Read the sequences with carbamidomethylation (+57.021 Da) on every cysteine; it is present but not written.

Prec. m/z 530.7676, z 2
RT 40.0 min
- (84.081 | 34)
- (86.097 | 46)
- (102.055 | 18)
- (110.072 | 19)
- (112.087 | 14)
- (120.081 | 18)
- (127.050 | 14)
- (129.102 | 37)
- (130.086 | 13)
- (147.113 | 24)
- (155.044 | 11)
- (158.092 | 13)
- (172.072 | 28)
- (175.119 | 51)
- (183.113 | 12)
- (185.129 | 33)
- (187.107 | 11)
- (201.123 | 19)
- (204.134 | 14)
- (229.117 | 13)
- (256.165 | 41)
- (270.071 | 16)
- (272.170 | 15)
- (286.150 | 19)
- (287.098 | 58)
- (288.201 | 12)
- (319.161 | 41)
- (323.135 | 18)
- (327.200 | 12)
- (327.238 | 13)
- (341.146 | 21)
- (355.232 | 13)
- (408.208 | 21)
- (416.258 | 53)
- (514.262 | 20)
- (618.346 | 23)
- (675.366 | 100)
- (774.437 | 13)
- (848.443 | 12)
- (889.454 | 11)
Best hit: GNDVGPLSSSK - 0.99
Chemical formula: C43H73N13O18 | Precursor error: +0.9 ppm | Matched intensity: 45% | Bonds covered: 6 of 10 | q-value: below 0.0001 | Protein's organism: Mus musculus | Neutral mass: 1059.521 Da | Order not shown by the fragments: G1-N2, P6-L7
Identified fragments:
84.081	imm K-NH3
86.097	imm L/I
129.102	y1-H2O
130.086	y1-NH3
147.113	y1
155.044	b2-NH3
172.072	b2
270.071	b3-NH3
287.098	b3
408.208	y4
618.346	y6
675.366	y7
774.437	y8
889.454	y9

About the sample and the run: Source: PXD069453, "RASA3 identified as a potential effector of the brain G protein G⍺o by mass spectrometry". Sample organism: Mus musculus. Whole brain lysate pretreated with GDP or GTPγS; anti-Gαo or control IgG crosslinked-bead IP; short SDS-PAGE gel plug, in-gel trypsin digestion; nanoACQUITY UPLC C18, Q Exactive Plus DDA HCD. Recorded for this sample: material: whole brain lysate immunoprecipitate; treatment: anti-Gαo IP, GTPγS; dose: 100 µM nucleotide; extract: gel plug in-gel tryptic digest. Proteolysis was carried out with trypsin. Measurements were performed with Q Exactive Plus as the instrument.